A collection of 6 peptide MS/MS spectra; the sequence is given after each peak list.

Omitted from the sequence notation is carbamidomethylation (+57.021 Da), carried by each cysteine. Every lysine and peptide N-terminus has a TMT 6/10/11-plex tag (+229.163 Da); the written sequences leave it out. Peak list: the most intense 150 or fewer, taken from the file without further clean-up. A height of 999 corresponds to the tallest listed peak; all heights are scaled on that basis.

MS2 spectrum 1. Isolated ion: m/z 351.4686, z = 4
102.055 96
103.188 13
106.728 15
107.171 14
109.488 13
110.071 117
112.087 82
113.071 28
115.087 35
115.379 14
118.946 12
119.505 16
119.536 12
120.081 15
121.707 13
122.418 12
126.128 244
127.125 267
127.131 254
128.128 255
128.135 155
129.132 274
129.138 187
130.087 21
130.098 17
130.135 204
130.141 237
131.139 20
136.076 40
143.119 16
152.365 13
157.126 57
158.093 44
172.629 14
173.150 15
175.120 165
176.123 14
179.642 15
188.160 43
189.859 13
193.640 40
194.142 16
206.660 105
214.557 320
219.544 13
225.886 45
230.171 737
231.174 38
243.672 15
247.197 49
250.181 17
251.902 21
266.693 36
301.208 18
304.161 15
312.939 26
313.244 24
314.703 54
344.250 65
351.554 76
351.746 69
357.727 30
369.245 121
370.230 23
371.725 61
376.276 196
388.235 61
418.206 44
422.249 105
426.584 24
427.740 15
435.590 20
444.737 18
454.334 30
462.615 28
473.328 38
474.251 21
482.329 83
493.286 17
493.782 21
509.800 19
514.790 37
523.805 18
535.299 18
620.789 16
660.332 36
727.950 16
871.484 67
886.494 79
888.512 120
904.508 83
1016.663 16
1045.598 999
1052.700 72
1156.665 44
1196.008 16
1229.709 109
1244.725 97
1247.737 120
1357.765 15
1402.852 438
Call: RLENERK (85%) or another sequence or form (15%)
Ion assignments:
230.171	intact tag
1402.852	p
129.132	tag reporter
127.125	tag reporter
128.128	tag reporter
127.131	tag reporter
126.128	tag reporter
130.141	tag reporter
130.135	tag reporter
376.276	y1
129.138	tag reporter
128.135	tag reporter
102.055	Imm-E
482.329	b2-NH3
904.508	y5
112.087	Imm-R-NH3
886.494	y5-H2O
871.484	b5
388.235	y4(2+)
371.725	b4(2+)
314.703	b3(2+)
193.640	b1(2+)
231.174	intact tag+i
266.693	y2(2+)
131.139	tag reporter
250.181	b2(2+)
194.142	b1(2+)+i

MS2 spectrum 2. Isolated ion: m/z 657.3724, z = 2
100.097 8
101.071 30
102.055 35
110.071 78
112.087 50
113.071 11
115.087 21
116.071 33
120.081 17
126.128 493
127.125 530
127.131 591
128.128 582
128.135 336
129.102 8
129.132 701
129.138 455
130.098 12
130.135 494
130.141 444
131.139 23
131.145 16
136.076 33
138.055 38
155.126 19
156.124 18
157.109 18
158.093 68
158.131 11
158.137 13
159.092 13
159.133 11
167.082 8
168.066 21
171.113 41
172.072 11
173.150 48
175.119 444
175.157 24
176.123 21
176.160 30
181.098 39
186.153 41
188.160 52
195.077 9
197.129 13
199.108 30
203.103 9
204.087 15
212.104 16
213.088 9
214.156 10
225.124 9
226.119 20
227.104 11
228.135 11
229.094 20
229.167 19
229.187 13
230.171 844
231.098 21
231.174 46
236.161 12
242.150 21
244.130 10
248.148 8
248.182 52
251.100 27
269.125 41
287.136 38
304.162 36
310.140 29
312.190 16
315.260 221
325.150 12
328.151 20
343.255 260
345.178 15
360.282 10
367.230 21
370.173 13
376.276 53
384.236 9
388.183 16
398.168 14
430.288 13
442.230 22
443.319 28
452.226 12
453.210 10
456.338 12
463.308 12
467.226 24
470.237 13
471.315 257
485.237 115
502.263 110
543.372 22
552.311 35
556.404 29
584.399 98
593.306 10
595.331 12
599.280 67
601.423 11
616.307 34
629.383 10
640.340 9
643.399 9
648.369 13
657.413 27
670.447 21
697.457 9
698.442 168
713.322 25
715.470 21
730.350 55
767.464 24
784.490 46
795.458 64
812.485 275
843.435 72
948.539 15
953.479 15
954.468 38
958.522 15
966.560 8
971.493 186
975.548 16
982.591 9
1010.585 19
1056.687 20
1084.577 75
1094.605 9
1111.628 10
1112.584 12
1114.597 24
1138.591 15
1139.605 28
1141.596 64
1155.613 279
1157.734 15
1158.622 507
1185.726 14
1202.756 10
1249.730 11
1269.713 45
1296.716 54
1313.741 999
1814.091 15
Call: IQLNNPTER (99%)
Ion assignments:
1313.741	p
230.171	intact tag
129.132	tag reporter
127.131	tag reporter
128.128	tag reporter
127.125	tag reporter
130.135	tag reporter
126.128	tag reporter
129.138	tag reporter
130.141	tag reporter
175.119	y1
128.135	tag reporter
812.485	b5
343.255	b1
471.315	b2
315.260	a1
971.493	y8
698.442	b4
485.237	y4-NH3
502.263	y4
584.399	b3
843.435	y7
158.093	y1-NH3
599.280	y5-NH3
795.458	b5-NH3
730.350	y6
112.087	Imm-R-NH3
231.174	intact tag+i
784.490	a5
954.468	y8-NH3
287.136	y2-NH3
304.162	y2
102.055	Imm-E
616.307	y5
101.071	Imm-Q
556.404	a3
310.140	internal PTE-H2O
443.319	a2
713.322	y6-NH3
131.139	tag reporter
670.447	a4
176.123	y1+i
328.151	internal PTE
1010.585	b7
157.109	y1-H2O
388.183	y3-NH3
131.145	tag reporter
953.479	y8-H2O
470.237	internal QLNN
648.369	p-H2O(2+)
982.591	a7

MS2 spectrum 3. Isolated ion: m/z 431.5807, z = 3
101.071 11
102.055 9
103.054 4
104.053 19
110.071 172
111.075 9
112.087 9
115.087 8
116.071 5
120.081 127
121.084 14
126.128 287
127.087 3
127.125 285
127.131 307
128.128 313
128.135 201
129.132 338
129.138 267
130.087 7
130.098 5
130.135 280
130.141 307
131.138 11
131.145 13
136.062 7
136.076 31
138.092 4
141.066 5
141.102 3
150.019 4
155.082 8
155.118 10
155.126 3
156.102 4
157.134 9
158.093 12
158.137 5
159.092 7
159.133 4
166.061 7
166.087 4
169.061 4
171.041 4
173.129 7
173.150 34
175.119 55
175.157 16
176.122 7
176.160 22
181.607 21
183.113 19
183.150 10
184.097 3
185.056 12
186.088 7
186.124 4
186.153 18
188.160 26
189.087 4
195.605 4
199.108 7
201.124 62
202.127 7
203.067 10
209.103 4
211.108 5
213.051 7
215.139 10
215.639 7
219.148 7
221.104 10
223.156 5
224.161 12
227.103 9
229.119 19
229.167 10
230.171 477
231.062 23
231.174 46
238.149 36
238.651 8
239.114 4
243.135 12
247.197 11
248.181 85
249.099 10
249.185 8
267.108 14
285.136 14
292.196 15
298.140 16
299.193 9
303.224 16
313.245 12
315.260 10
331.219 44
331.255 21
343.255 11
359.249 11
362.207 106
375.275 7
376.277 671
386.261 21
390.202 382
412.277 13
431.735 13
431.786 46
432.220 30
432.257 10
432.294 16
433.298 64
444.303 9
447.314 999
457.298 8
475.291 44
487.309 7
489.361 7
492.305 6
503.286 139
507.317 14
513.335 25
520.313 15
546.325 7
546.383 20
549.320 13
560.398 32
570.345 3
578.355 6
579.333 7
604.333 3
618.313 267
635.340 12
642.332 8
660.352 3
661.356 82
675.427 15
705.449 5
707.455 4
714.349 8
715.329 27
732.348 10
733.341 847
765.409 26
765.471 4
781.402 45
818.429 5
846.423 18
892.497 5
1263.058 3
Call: CLDDIAK (99%)
Ion assignments:
447.314	y2
733.341	b4
376.277	y1
230.171	intact tag
390.202	b1
129.132	tag reporter
128.128	tag reporter
130.141	tag reporter
127.131	tag reporter
126.128	tag reporter
127.125	tag reporter
130.135	tag reporter
129.138	tag reporter
618.313	b3
128.135	tag reporter
503.286	b2
362.207	a1
201.124	internal LD-CO
231.174	intact tag+i
475.291	a2
560.398	y3
715.329	b4-H2O
231.062	internal DD
229.119	internal LD
846.423	b5
675.427	y4
131.145	tag reporter
224.161	y2(2+)
131.138	tag reporter
359.249	y1-NH3
203.067	internal DD-CO
202.127	internal LD-CO+i
818.429	a5

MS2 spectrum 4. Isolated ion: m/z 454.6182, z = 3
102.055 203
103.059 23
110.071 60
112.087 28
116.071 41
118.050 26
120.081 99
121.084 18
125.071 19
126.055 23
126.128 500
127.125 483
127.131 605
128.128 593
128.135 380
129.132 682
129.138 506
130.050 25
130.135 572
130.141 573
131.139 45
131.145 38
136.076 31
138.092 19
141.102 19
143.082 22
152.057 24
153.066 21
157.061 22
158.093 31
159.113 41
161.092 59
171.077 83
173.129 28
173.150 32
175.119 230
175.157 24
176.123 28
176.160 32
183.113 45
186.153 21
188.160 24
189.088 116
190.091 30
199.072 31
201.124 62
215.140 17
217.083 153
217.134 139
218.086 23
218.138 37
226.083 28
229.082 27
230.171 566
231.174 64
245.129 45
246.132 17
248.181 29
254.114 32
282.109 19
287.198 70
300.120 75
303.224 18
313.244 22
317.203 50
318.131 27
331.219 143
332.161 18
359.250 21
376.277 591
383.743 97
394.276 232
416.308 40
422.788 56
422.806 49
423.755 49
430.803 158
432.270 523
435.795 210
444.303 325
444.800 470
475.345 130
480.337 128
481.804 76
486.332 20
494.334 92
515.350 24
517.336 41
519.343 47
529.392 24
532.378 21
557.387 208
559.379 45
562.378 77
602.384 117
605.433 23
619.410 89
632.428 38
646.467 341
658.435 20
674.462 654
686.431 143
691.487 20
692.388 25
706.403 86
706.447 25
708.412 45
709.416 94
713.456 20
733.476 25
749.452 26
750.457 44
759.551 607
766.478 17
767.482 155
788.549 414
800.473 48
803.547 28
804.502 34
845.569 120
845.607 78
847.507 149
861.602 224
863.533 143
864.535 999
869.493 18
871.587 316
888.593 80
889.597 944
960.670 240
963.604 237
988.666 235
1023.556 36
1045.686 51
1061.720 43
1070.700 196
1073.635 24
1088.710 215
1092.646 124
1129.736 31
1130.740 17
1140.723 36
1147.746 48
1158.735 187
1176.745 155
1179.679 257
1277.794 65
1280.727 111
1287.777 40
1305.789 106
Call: TILENSVK (90%)
Ion assignments:
129.132	tag reporter
127.131	tag reporter
128.128	tag reporter
376.277	y1
130.141	tag reporter
130.135	tag reporter
230.171	intact tag
129.138	tag reporter
126.128	tag reporter
127.125	tag reporter
128.135	tag reporter
444.303	b2
557.387	b3
102.055	Imm-E
331.219	b1
686.431	b4
475.345	y2
562.378	y3
231.174	intact tag+i
800.473	b5
131.139	tag reporter
416.308	a2
131.145	tag reporter
529.392	a3
103.059	Imm-E+i
359.250	y1-NH3
658.435	a4
869.493	b6-H2O
303.224	a1

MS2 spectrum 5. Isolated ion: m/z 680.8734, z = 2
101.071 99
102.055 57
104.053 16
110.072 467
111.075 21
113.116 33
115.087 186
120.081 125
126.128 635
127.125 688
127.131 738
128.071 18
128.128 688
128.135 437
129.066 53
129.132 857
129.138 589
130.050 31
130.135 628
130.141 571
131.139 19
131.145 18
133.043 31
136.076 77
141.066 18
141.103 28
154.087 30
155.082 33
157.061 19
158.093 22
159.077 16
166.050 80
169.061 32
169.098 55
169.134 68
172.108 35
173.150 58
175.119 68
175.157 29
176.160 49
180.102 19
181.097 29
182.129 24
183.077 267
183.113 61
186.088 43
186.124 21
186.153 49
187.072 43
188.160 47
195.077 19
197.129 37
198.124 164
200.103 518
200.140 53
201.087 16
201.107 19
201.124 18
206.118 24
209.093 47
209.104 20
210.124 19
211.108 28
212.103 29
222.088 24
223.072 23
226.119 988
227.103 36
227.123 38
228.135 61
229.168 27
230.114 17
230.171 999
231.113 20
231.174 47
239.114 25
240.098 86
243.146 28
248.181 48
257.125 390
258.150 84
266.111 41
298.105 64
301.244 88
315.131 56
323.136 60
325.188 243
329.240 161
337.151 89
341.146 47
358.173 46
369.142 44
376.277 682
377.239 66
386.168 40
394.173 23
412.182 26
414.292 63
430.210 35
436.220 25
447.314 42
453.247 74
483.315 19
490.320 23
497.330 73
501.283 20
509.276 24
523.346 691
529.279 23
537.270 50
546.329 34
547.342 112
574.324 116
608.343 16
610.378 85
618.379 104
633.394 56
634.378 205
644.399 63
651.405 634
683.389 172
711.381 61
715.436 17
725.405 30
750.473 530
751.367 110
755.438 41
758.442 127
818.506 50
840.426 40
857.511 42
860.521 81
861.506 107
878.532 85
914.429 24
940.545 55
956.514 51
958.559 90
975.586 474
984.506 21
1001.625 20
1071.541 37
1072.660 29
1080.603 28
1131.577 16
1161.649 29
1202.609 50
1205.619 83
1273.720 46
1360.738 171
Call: FCVDYAK (90%)
Ion assignments:
230.171	intact tag
129.132	tag reporter
127.131	tag reporter
127.125	tag reporter
128.128	tag reporter
376.277	y1
126.128	tag reporter
130.135	tag reporter
129.138	tag reporter
130.141	tag reporter
128.135	tag reporter
1360.738	p
120.081	Imm-F
751.367	b4
610.378	y3
136.076	Imm-Y
377.239	b1
537.270	b2
231.174	intact tag+i
447.314	y2
133.043	Imm-C(cam)
725.405	y4
509.276	a2
914.429	b5
984.506	y6
131.139	tag reporter
131.145	tag reporter
608.343	a3

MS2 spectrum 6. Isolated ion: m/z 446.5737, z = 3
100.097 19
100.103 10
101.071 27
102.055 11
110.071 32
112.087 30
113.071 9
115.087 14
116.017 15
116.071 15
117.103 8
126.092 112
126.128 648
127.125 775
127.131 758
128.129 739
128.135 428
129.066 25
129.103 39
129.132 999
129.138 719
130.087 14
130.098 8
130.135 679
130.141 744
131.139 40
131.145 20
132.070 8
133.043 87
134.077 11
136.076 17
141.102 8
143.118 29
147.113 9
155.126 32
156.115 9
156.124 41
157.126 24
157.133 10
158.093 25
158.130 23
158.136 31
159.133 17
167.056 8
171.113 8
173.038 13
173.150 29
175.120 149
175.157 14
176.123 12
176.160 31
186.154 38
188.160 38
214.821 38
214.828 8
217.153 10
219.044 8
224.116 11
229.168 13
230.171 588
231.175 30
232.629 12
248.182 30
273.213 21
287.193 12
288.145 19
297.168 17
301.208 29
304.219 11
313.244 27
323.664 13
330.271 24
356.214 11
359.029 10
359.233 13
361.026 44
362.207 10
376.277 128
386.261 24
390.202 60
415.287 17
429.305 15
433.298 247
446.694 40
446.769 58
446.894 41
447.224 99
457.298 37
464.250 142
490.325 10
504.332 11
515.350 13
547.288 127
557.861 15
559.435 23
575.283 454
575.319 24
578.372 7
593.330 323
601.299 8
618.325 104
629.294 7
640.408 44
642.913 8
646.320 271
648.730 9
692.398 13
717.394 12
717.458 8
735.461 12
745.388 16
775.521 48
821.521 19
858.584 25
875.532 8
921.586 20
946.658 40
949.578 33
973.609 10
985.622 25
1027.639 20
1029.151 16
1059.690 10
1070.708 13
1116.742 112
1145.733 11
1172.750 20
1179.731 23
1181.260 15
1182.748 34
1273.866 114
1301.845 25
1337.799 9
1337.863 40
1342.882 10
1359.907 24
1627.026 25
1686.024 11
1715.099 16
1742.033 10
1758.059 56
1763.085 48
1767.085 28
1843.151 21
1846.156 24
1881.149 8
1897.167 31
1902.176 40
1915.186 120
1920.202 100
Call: CGQAVCGK (99%)
Ion assignments:
129.132	tag reporter
127.125	tag reporter
127.131	tag reporter
130.141	tag reporter
128.129	tag reporter
129.138	tag reporter
130.135	tag reporter
126.128	tag reporter
230.171	intact tag
575.283	b3
128.135	tag reporter
593.330	y3
646.320	b4
433.298	y2
376.277	y1
547.288	a3
618.325	a4
133.043	Imm-C(cam)
390.202	b1
131.139	tag reporter
231.175	intact tag+i
101.071	Imm-Q
575.319	y3-H2O
131.145	tag reporter
297.168	y3(2+)
415.287	y2-H2O
745.388	b5
692.398	y4
717.394	a5
362.207	a1
217.153	y2(2+)
629.294	b4-NH3

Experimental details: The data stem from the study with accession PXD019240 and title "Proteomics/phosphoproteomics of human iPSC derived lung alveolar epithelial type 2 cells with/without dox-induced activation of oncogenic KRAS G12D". Derived from Homo sapiens. Proteins were cut into peptides with trypsin. The mass spectrometer was Q Exactive HF-X. Where isotope peaks gave a fragment's charge, it was converted to its singly charged m/z.